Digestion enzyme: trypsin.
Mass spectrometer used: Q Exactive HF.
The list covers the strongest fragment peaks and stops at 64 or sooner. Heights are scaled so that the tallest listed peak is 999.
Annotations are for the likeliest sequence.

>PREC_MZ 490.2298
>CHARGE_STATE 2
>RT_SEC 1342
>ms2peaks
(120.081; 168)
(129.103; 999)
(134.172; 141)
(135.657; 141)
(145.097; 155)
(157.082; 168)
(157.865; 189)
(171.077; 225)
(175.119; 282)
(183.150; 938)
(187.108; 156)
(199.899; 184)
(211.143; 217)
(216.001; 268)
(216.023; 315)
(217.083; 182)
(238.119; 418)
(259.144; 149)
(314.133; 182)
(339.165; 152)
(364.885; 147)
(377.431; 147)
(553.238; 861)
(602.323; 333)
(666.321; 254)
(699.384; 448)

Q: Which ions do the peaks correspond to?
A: y1 +R (175.12) | y5 (553.24) | y6 +I (666.32) | b2 +TD (217.08) | b3 +P (314.13) | y6-CH4SO (602.32)

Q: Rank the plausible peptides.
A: TDPISGM(ox)SR
Est. probability: 0.99